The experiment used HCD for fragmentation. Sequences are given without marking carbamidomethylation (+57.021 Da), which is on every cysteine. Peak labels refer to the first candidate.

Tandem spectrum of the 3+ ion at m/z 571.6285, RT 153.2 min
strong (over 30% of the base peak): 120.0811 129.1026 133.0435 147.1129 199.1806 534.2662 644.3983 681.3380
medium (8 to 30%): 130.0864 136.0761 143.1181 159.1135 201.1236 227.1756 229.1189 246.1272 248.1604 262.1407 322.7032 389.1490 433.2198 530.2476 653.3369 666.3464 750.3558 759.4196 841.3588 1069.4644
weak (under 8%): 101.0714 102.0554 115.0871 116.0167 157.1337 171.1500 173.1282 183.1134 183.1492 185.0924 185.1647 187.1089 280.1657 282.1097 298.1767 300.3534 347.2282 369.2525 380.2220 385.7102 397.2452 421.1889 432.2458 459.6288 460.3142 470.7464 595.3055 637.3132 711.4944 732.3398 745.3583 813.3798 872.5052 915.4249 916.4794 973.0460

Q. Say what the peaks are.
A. 147.1129 -> y1 +K, 248.1604 -> y2 +T, 347.2282 -> y3 +V, 460.3142 -> y4 +L, 644.3983 -> y6 +PS, 322.7032 -> y6 2+, 759.4196 -> y7 +D, 380.2220 -> y7 2+, 872.5052 -> y8 +L, 433.2198 -> b3 +RFE, 534.2662 -> b4 +T, 681.3380 -> b5 +F, 841.3588 -> b6 +C, 421.1889 -> b6 2+, 1069.4644 -> b8 +LD, 129.1026 -> y1-H2O, 130.0864 -> y1-NH3, 653.3369 -> a5, 173.1282 -> int. SL-CO, 183.1134 -> int. SL-H2O, 185.0924 -> int. PS, 201.1236 -> int. SL, 229.1189 -> int. LD, 280.1657 -> int. PSL-H2O, 298.1767 -> int. PSL, 389.1490 -> int. CLD, 397.2452 -> int. PSLV, 102.0554 -> imm(E), 120.0811 -> imm(F), 133.0435 -> imm(C(cam))

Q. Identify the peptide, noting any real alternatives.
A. RFETFCLDPSLVTK (prob. 99%)

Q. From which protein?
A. Signal recognition particle subunit SRP68 (SRP68, Q9UHB9), residues 557 to 570.